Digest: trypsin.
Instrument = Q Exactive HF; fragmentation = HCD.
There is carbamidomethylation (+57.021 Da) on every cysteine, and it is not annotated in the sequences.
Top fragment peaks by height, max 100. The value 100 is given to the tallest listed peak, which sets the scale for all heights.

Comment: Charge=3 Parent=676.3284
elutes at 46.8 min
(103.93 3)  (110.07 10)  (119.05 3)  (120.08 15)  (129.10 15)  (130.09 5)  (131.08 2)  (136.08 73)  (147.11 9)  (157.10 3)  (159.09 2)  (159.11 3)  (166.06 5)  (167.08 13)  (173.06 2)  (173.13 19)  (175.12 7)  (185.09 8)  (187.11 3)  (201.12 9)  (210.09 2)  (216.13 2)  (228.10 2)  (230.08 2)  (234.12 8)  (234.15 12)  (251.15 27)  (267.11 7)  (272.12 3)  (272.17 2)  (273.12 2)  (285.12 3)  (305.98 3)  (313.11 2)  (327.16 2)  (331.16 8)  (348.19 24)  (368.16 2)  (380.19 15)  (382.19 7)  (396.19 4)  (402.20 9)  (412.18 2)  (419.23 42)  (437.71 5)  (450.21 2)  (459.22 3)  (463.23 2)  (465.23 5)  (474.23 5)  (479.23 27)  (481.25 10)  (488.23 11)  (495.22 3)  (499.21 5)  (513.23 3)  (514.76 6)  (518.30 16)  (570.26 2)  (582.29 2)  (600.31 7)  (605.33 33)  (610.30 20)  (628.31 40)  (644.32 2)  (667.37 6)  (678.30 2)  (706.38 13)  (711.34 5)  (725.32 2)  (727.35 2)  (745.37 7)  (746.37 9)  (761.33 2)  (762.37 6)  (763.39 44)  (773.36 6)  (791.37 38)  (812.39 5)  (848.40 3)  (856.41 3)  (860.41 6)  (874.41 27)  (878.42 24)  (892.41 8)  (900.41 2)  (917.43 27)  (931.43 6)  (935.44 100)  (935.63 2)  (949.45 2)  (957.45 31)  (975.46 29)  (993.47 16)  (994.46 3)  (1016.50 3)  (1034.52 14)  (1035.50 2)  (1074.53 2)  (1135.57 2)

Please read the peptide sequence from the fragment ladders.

For precursor m/z 676.3284 and charge 3+: neutral mass 2025.963 Da.

Start at 19.018 (water plus a proton) and follow the y series from the C-terminus:
y1 147.11: +128.09 = K
y2 234.15: +87.04 = S
y3 348.19: +114.04 = N
y4 419.23: +71.04 = A
y5 518.30: +99.07 = V
y6 605.33: +87.03 = S
y7 706.38: +101.05 = T
y8 763.39: +57.01 = G
y9 878.42: +115.03 = a mass that would fit D
y10 935.44: +57.02 = G
y11 1034.52: +99.08 = V
y12 1135.57: +101.05 = T
Delta mass, final y ion to intact peptide (MH+): 891.40 = an unassigned stretch

Beginning at a proton (1.007), read the b ions from the N-terminus:
b2 251.15: +250.14 = tentatively H + L/I, order unknown
b3 380.19: +129.04 = E
b4 481.25: +101.06 = T
b5 628.31: +147.06 = F
b6 791.37: +163.06 = Y
b7 892.41: +101.04 = T
b8 993.47: +101.06 = T

That gives [250.14]ETFYTTVG[115.03]GTSVANSK; these steps do not settle the rest.

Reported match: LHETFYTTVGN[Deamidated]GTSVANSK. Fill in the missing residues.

LH accounts for the 250.14 gap (calc. 250.143).
N[Deamidated] accounts for the 115.03 gap (calc. 115.027).
Its calculated mass is 2025.964 Da, and the precursor gives 2025.963.

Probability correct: 99%
Marked peaks: y1 147.11 | y2 234.15 | y3 348.19 | y4 419.23 | y5 518.30 | y6 605.33 | y7 706.38 | y8 763.39 | y9 878.42 | y10 935.44 | y11 1034.52 | y12 1135.57 | y18^2 957.45 | b2 251.15 | b3 380.19 | b4 481.25 | b5 628.31 | b6 791.37 | b6^2 396.19 | b7 892.41 | b8 993.47 | y1-18 129.10 | y1-17 130.09 | y2-18 216.13 | y3-17 331.16 | y4-17 402.20 | y8-18 745.37 | y8-17 746.37 | y9-18 860.41 | y10-18 917.43 | y10-18^2 459.22 | y11-18 1016.50 | b4-18 463.23 | b5-18 610.30 | b6-18 773.36 | b7-18 874.41 | b7-18^2 437.71 | b8-18 975.46 | b8-18^2 488.23 | b9-18 1074.53 | a5 600.31 | internal VG 157.10 | internal SV-28 159.11 | internal GN[Deamidated] 173.06 | internal TV-28 173.13 | internal SV 187.11 | internal TV 201.12 | internal GN[Deamidated]G 230.08 | internal HE 267.11 | internal VGN[Deamidated] 272.12 | internal ANS 273.12 | internal HET 368.16 | internal YTTV 465.23 | internal TFYT 513.23 | immonium H 110.07 | immonium F 120.08 | immonium Y 136.08